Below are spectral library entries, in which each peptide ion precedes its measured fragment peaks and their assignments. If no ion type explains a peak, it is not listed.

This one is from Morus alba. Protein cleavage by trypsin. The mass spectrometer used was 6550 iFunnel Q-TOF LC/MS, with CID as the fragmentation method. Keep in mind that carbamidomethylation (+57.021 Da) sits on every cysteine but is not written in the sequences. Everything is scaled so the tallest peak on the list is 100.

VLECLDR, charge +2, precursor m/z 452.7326
72.081 42 imm(V)
73.083 4 imm(V) 13C
86.096 18 imm(L/I)
185.165 85 a_2
213.159 53 b_2
290.150 8 y_2
337.644 9 y_5-H2O++
342.196 6 b_3
346.653 12 y_5++
386.204 5 y_3-NH3
403.197 8 y_6++
403.226 9 y_3
563.256 22 y_4
674.289 8 y_5-H2O
692.300 100 y_5
805.384 20 y_6
Probability correct: 0.98

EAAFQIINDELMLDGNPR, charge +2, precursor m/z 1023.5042
254.112 42 b_3-H2O
272.128 99 b_3
272.172 86 y_2
347.167 38 internal AFQ
443.238 94 y_4
529.245 32 b_5-H2O
547.245 43 b_5
558.259 65 y_5
642.317 88 b_6-H2O
660.341 81 b_6
671.343 27 y_6
773.412 88 b_7
802.383 37 y_7
1014.974 44 p-NH3++
1044.516 39 y_9
1159.534 30 y_10
1273.569 100 y_11
1386.664 70 y_12
1499.729 42 y_13
1627.833 42 y_14
Probability correct: 0.99